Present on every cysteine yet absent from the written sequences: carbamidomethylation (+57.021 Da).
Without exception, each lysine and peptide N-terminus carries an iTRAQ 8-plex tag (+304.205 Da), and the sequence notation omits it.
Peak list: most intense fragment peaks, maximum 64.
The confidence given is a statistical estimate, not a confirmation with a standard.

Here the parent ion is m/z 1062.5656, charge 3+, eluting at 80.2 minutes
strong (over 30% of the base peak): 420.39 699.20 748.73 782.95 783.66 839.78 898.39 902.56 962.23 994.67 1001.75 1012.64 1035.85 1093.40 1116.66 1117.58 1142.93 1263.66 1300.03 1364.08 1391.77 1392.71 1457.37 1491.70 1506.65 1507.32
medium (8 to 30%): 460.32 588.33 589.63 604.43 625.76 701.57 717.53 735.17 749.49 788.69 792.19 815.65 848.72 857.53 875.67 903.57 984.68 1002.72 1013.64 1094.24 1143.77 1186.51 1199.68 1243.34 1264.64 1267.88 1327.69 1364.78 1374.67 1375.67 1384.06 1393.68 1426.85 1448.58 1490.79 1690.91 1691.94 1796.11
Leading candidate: DALLASHPSAEVSIVQM[Oxidation]DVSNLQSVVR (0.99)
Mods: oxidation on M17
Molecular formula: C129[13C]7H229N38[15N]O46S
Theoretical neutral mass: 3184.6705 Da
Mass error: +1.4 ppm
Backbone bonds with an ion: 21 of 26
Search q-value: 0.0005
Protein: 3-keto-steroid reductase/17-beta-hydroxysteroid dehydrogenase 7 (Hsd17b7, Q62904)
Observed mass: 3184.675 Da
Order not shown by the fragments: A2-L3, P8-A10, S24-V26
Fragment ions:
460.32 y4
588.33 y5
701.57 y6
815.65 y7
902.56 y8
1001.75 y9
1116.66 y10
1263.66 y11
1391.77 y12
1490.79 y13
1690.91 y15
1199.68 y22++
1384.06 y26++
420.39 b1
604.43 b3
717.53 b4
788.69 b5
875.67 b6
1012.64 b7
1267.88 b10
699.20 b11++
748.73 b12++
792.19 b13++
848.72 b14++
898.39 b15++
962.23 b16++
1035.85 b17++
1093.40 b18++
1142.93 b19++
1186.51 b20++
1243.34 b21++
1300.03 b22++
1364.08 b23++
1506.65 b26++
857.53 b6-H2O
994.67 b7-H2O
782.95 b13-H2O++
984.68 a7 or y9-NH3
1374.67 y12-NH3 or y26-H2O++
903.57 y8 13C
1002.72 y9 13C
1013.64 b7 13C
1117.58 y10 13C
1264.64 y11 13C
1491.70 y13 13C

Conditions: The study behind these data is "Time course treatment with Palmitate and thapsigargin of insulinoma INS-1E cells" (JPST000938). This sample is of Rattus rattus origin. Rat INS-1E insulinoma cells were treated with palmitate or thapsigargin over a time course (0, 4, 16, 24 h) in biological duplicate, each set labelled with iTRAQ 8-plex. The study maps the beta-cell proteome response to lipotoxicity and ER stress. Sample conditions: material: INS-1E insulinoma cells; strain: INS-1E. Digestion enzyme: trypsin. Note that the data were acquired on LTQ Orbitrap Velos with CID fragmentation. Fragment tolerance: 0.5 m/z.